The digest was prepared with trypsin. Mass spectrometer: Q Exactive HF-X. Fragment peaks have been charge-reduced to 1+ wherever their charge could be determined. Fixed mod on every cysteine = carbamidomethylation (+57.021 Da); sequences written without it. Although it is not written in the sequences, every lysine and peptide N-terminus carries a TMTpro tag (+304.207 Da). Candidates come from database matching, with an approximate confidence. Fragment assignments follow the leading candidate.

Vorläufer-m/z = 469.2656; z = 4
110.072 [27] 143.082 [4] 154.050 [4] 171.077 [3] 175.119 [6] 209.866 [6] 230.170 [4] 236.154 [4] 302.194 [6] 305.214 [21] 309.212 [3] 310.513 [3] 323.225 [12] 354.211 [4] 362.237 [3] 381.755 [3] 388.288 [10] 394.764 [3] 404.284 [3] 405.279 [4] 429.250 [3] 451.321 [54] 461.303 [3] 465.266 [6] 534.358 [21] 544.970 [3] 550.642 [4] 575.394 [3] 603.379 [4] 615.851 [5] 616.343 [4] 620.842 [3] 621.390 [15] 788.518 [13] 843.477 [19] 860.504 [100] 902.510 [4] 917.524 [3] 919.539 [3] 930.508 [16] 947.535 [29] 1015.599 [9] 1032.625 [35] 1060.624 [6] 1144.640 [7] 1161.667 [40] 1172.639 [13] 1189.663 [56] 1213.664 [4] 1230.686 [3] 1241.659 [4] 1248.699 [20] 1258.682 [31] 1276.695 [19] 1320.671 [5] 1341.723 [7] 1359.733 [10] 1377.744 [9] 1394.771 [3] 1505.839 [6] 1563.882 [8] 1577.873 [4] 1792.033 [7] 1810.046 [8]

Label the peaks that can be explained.
451.321 y1 | 309.212 b2^2+ | 860.504 b4 | 947.535 b5 | 1060.624 b6 | 354.211 b6^3+ | 1189.663 b7 | 1276.695 b8 | 534.358 y2-64 | 621.390 y3-64 | 843.477 b4-17 | 930.508 b5-17 | 465.266 b5-18^2+ | 1172.639 b7-17 | 1258.682 b8-18 | 1359.733 b9-64 | 919.539 a5 | 1032.625 a6 | 1161.667 a7 | 1248.699 a8 | 305.214 whole tag

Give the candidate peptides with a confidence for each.
  RRQDSLESM[Oxidation]K (confidence 99%)

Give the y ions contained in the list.
y1.

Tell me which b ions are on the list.
b2, b4, b5, b6, b7 and b8.